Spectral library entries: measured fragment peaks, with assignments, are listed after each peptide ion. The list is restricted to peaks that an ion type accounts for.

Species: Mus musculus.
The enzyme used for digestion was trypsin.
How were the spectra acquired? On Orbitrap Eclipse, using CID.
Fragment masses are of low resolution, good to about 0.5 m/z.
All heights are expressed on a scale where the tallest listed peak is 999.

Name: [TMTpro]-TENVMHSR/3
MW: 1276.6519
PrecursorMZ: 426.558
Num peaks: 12
262.11 200 y2
265.65 216 y4^2
315.25 188 y5^2
372.32 210 y6^2
399.22 647 y3
420.86 267 prec-18^3
530.32 999 y4
535.43 339 b2
629.39 74 y5
649.57 862 b3
748.39 258 b4
749.21 93 b4 iso1
Confidence: confident

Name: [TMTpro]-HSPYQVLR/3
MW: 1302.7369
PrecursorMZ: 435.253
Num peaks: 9
387.33 74 y3
388.29 302 y6^2
414.33 114 a1
423.01 119 y7-18^2
429.40 999 prec-18^3
442.34 68 b1
515.46 96 y4
529.39 142 b2
678.43 75 y5
Confidence: confident